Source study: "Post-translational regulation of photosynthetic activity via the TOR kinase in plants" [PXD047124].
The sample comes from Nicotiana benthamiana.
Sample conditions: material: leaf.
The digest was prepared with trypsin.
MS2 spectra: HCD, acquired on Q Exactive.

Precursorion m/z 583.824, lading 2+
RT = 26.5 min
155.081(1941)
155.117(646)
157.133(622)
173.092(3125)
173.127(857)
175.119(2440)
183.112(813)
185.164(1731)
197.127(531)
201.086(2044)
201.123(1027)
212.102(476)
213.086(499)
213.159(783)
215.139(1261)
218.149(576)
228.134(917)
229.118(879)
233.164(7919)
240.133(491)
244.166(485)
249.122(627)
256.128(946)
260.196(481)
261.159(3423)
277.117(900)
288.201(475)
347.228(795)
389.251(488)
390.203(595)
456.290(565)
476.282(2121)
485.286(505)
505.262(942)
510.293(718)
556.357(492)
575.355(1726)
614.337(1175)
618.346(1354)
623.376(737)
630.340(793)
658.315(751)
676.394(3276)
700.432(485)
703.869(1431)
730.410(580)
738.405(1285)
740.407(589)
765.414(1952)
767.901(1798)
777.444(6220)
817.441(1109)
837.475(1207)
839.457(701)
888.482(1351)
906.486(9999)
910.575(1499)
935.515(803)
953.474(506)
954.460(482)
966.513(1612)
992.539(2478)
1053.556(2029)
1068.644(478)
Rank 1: LFETTVSTLR
Posterior probability: 99%
Competing matches: none
Molecular formula: C52H87N13O17; Monoisotopic mass: 1165.6343 Da; Share of listed intensity explained: 55%; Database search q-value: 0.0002; Neutral mass: 1165.633 Da; Residues whose order the peaks leave open: none
Explained peaks:
155.081(1941) = unassigned
155.117(646) = unassigned
157.133(622) = unassigned
173.092(3125) = unassigned
173.127(857) = internal TV-CO
175.119(2440) = y1
183.112(813) = internal TV-H2O
185.164(1731) = unassigned
197.127(531) = internal TL-H2O
201.086(2044) = unassigned
201.123(1027) = internal TV
212.102(476) = unassigned
213.086(499) = unassigned
213.159(783) = unassigned
215.139(1261) = internal TL
218.149(576) = unassigned
228.134(917) = unassigned
229.118(879) = unassigned
233.164(7919) = a2
240.133(491) = unassigned
244.166(485) = unassigned
249.122(627) = internal FE-CO
256.128(946) = unassigned
260.196(481) = unassigned
261.159(3423) = b2
277.117(900) = internal FE
288.201(475) = y2
347.228(795) = unassigned
389.251(488) = y3
390.203(595) = b3
456.290(565) = unassigned
476.282(2121) = y4
485.286(505) = unassigned
505.262(942) = unassigned
510.293(718) = unassigned
556.357(492) = unassigned
575.355(1726) = y5
614.337(1175) = unassigned
618.346(1354) = unassigned
623.376(737) = unassigned
630.340(793) = unassigned
658.315(751) = unassigned
676.394(3276) = y6
700.432(485) = unassigned
703.869(1431) = unassigned
730.410(580) = unassigned
738.405(1285) = unassigned
740.407(589) = unassigned
765.414(1952) = unassigned
767.901(1798) = unassigned
777.444(6220) = y7
817.441(1109) = unassigned
837.475(1207) = unassigned
839.457(701) = unassigned
888.482(1351) = y8-H2O
906.486(9999) = y8
910.575(1499) = unassigned
935.515(803) = unassigned
953.474(506) = unassigned
954.460(482) = unassigned
966.513(1612) = unassigned
992.539(2478) = b9
1053.556(2029) = y9
1068.644(478) = unassigned